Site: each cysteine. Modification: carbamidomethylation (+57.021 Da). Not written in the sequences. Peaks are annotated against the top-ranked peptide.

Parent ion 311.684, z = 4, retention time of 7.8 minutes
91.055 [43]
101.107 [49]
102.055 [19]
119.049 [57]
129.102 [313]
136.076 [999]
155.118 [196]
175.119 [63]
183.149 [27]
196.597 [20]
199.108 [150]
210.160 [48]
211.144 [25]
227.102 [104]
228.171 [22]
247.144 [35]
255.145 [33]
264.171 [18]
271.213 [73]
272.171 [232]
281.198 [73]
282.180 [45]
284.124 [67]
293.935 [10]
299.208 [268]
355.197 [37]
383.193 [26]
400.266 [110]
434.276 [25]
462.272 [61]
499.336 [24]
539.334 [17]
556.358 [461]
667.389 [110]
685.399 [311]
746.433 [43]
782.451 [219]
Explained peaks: 101.107 = a1, 102.055 = imm E, 136.076 = imm Y, 175.119 = y1, 199.108 = internal-PE-CO, 210.160 = b2-H2O, 211.144 = b2-NH3, 227.102 = internal-PE, 228.171 = b2, 255.145 = y2-NH3, 271.213 = a3, 272.171 = y2, 281.198 = b3-H2O, 282.180 = b3-NH3, 284.124 = internal-PEG, 299.208 = b3, 383.193 = internal-PEGV, 400.266 = y3, 434.276 = a4, 462.272 = b4, 499.336 = y4, 539.334 = y5-NH3, 556.358 = y5, 667.389 = y6-H2O, 685.399 = y6, 782.451 = y7
Putative peptide: KVAYPEGVKPR
Confidence: high, 99%
Molecular formula: C57H94N16O15; Monoisotopic mass: 1242.7085 Da; Bond coverage: 9 of 10; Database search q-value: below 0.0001; Protein: Mannose-1-phosphate guanyltransferase (SMACR_07787, A0A8S8ZMK7); Organism: Sordaria macrospora; Neutral mass: 1242.707 Da; Stretches of unproven order: K1-V2

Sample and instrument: Sample species: Sordaria macrospora. Sample conditions: strain: R19027 (wild type); genotype: wild type; genome: PRJNA391581; material: mycelium; time: 7 days; medium: BMM liquid medium; method: trypsin digestion, pH 8. Proteins were digested with trypsin.